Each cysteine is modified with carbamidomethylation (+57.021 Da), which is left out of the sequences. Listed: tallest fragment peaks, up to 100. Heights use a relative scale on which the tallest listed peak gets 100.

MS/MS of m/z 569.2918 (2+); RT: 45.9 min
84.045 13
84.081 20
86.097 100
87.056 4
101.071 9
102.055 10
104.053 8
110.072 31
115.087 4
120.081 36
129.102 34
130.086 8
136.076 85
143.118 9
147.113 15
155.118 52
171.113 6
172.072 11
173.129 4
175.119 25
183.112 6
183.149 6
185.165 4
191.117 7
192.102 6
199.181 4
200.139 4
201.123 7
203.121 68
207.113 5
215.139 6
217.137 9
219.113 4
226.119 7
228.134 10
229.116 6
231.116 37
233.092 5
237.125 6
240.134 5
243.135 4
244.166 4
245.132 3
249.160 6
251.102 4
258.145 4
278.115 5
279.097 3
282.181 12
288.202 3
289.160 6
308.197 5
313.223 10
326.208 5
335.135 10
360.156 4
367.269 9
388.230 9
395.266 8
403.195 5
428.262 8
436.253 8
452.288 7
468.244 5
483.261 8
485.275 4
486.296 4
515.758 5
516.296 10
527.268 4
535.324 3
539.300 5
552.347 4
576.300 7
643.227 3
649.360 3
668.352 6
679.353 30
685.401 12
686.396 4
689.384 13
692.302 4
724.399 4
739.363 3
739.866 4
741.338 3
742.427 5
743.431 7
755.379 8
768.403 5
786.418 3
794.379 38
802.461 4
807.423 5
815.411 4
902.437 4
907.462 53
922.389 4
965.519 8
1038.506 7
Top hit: VMLDYQVNR
Confidence: 99%
Formula: C49H80N14O15S
Share of listed intensity explained: 47%
Bonds covered: 7 of 8
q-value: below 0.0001
Measured neutral mass: 1136.569 Da
Fragment ions: 86.097 imm. L/I, 136.076 imm. Y, 203.121 a2, 907.462 y7, 794.379 y6, 231.116 b2, 679.353 y5, 175.119 y1, 84.045 imm. Q-NH3, 228.134 internal QV, 217.137 internal ML-CO, 101.071 imm. Q, 388.230 y3, 104.053 imm. M, 201.123 internal LD-CO, 1038.506 y8, 289.160 y2, 229.116 internal LD, 360.156 internal MLD, 87.056 imm. N, 251.102 internal DY-CO, 200.139 internal QV-CO, 245.132 internal ML, 279.097 internal DY

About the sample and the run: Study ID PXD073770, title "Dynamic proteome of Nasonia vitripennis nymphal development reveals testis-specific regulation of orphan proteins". Organism(s): Nasonia vitripennis. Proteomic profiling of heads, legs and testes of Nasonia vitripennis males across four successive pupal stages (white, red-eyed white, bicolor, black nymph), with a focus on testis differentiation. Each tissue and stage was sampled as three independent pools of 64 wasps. Protease: trypsin. The data come from Q Exactive HF.